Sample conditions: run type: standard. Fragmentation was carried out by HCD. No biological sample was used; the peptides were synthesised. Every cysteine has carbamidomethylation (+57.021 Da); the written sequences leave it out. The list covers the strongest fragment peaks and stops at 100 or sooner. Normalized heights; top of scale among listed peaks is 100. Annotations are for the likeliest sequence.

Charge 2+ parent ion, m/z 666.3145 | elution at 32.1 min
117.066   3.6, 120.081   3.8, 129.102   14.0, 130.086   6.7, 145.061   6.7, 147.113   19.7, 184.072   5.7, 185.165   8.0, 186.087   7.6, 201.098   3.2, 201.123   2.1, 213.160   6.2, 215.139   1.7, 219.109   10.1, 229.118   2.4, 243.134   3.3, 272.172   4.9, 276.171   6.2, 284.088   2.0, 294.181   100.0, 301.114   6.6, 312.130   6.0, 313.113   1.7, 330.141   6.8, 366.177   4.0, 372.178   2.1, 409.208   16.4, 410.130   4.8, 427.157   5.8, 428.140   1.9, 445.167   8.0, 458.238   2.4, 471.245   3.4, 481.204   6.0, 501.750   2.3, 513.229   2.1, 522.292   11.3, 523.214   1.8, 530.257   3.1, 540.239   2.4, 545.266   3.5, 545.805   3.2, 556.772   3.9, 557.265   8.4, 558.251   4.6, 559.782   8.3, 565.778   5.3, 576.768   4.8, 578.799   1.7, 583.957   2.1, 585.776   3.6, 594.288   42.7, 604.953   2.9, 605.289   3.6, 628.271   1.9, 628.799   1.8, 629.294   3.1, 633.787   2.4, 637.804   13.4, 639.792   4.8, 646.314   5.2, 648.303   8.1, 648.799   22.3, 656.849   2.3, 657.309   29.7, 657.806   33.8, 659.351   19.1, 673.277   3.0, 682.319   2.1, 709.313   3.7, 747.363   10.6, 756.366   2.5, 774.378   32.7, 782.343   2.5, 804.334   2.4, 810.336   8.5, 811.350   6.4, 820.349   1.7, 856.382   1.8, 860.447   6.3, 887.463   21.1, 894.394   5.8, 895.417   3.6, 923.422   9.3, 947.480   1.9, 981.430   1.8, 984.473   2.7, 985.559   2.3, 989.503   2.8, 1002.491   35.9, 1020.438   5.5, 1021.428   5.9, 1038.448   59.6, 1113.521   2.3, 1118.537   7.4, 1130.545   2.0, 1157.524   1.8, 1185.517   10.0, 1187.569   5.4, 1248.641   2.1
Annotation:
- y1 +K, 147.113
- y2 +F, 294.181
- y3 +D, 409.208
- y4 +L, 522.292
- y5 +H, 659.351
- y6 +D, 774.378
- y7 +I, 887.463
- y8 +D, 1002.491
- y8²⁺, 501.750
- y9 +Q, 1130.545
- y9²⁺, 565.778
- y10 +G, 1187.569
- y10²⁺, 594.288
- y11²⁺ +S, 637.804
- b2 +GS, 145.061
- b4 +GQ, 330.141
- b5 +D, 445.167
- b6 +I, 558.251
- b7 +D, 673.277
- b8 +H, 810.336
- b9 +L, 923.422
- b10 +D, 1038.448
- b11 +F, 1185.517
- y1-H2O, 129.102
- y1-NH3, 130.086
- y2-H2O, 276.171
- y6-H2O, 756.366
- y8-H2O, 984.473
- y9-NH3, 1113.521
- y9-H2O²⁺, 556.772
- y9-NH3²⁺, 557.265
- y10-NH3²⁺, 585.776
- y11-H2O²⁺, 628.799
- y11-NH3²⁺, 629.294
- b3-H2O, 184.072
- b4-H2O, 312.130
- b4-NH3, 313.113
- b5-H2O, 427.157
- b5-NH3, 428.140
- b6-H2O, 540.239
- b10-H2O, 1020.438
- b10-NH3, 1021.428
- a2, 117.066
- a6, 530.257
- a8, 782.343
- a11, 1157.524
- precursor-H2O²⁺, 657.309
- precursor-NH3²⁺, 657.806
- internal GQ, 186.087
- internal DI-CO, 201.123
- internal DI, 229.118
- internal GQD, 301.114
- internal IDH, 366.177
- internal DIDH, 481.204
- imm F, 120.081
Best match: GSGQDIDHLDFK (99%)
PTMs: none
Elemental formula: C57H86N16O21
Monoisotopic mass: 1330.6153 Da
Mass error: -0.7 ppm
Explained intensity: 77%
Bond coverage: 11 of 11
Observed mass: 1330.614 Da
Order not fixed by the main ion series: none